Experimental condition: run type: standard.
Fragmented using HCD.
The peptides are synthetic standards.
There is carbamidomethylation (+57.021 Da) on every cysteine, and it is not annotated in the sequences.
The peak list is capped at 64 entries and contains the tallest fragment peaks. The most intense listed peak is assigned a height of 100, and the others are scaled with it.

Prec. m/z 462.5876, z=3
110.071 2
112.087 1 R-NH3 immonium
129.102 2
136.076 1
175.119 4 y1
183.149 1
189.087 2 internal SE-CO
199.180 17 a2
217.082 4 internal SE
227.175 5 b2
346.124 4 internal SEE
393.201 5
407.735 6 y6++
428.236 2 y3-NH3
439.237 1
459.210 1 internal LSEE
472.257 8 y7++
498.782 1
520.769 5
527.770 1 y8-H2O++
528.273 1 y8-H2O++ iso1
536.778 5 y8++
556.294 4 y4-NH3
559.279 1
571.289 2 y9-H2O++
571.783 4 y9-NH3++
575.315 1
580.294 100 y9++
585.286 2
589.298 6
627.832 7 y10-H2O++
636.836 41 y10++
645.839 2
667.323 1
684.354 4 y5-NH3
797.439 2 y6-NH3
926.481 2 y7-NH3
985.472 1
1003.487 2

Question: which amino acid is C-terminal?
That is arginine (R).

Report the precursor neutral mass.
The value is 1384.741 Da, the product of (m/z − 1.00728) and 3.

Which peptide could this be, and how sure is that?
ILSEELQQNRR
Estimated confidence: very strong

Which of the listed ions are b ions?
b2.

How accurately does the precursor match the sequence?
We calculate m/z 462.5880, so the error is -0.9 ppm.

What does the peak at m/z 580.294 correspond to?
m/z 580.294 is identified as y9++, representing the last 9 residues (SEELQQNRR), charge 2+.

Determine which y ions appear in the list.
y1, y6, y7, y8, y9 and y10.